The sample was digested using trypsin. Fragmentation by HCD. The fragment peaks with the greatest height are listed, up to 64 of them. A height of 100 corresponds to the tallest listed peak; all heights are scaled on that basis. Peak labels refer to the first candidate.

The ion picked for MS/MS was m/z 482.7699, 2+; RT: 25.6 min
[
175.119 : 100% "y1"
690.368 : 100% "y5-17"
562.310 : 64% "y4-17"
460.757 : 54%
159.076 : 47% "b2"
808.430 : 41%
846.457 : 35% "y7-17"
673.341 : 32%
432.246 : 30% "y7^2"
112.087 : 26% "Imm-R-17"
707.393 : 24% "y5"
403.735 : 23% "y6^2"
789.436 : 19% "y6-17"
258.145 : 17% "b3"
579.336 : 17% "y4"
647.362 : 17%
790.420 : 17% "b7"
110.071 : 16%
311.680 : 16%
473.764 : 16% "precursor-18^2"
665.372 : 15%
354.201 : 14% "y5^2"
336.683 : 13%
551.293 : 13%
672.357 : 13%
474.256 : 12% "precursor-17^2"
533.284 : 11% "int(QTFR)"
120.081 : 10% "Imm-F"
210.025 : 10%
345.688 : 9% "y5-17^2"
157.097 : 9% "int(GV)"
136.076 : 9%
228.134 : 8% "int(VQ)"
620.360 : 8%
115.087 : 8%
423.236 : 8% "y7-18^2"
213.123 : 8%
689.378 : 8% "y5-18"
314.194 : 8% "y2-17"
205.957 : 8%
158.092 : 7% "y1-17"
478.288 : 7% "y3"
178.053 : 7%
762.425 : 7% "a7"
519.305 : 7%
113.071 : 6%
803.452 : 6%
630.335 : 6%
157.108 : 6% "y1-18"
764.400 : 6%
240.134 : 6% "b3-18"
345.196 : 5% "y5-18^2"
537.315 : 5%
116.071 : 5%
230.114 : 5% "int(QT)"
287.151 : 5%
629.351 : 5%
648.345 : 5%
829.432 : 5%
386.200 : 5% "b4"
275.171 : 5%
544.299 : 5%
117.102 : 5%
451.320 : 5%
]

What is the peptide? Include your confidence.
TGVQTFRR 99%

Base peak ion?
The peak at m/z 175.119 is assigned to y1, which represents the last residue (R), charge 1+.

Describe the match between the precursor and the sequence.
Using the theoretical m/z of 482.7698, one obtains an error of +0.2 ppm.

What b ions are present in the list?
b2, b3, b4 and b7.

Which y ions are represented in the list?
y1, y3, y4, y5, y6 and y7.